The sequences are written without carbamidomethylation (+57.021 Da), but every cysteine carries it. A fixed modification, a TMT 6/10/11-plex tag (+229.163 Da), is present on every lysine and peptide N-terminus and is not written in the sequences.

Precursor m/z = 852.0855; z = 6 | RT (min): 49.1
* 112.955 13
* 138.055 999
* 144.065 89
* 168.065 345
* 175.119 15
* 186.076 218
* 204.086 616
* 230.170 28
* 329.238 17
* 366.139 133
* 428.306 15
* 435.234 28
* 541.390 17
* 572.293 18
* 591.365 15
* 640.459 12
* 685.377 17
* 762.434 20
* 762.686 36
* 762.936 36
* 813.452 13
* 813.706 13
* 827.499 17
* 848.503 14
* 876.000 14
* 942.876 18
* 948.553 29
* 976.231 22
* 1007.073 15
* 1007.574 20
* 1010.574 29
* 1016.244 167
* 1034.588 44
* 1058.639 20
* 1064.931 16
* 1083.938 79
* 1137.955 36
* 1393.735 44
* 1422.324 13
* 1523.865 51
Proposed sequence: VVLVNTTHKPFDIHVLHPYR carrying about 2264 Da of N-glycan of unsettled composition
Confidence in the match: strong, 90%
Close rivals: -
Explained peaks: 138.06 (HexNAc fragment), 144.07 (HexNAc fragment), 168.07 (HexNAc-2H2O), 175.12 (y1), 186.08 (HexNAc-H2O), 204.09 (HexNAc), 230.17 (intact tag), 329.24 (b1), 366.14 (HexHexNAc), 428.31 (b2), 435.23 (y3), 541.39 (b3), 572.29 (y4), 640.46 (b4), 685.38 (y5), 762.43 (Y1++++), 762.69 (Y1++++ iso1), 762.94 (Y1++++ iso2), 876.00 (y12++), 948.55 (Y0+++), 1016.24 (Y1+++), 1034.59 (y8), 1064.93 (Y1+Fuc+++), 1083.94 (Y2+++), 1137.96 (Y3+++), 1393.74 (y11), 1422.32 (Y0++), 1523.87 (Y1++)

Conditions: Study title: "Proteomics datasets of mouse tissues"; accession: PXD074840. The material is from Mus musculus. The protein sample was treated with trypsin for digestion. Instrument: Orbitrap Exploris 240 (fragmentation by HCD).